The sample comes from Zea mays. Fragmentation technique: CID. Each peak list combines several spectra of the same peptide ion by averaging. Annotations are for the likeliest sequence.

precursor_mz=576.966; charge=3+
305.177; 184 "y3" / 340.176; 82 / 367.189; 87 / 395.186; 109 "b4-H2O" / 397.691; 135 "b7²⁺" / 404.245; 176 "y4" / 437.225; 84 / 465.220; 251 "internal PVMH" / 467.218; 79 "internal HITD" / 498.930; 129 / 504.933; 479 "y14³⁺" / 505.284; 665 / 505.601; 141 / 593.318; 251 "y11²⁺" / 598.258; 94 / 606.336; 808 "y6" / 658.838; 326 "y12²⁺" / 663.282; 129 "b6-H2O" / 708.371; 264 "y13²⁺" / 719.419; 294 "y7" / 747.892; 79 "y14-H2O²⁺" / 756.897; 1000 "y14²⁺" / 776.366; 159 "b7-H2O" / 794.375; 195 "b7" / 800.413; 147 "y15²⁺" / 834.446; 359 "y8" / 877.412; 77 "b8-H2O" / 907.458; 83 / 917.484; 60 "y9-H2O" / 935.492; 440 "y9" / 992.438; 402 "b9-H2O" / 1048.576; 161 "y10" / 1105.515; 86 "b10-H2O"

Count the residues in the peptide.
Length: 16 residues.

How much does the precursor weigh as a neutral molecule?
It is 1727.876 Da, since (m/z − 1.00728) × 3 gives that value.

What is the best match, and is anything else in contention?
ESPVMHITDLTTVSAK
Match confidence: high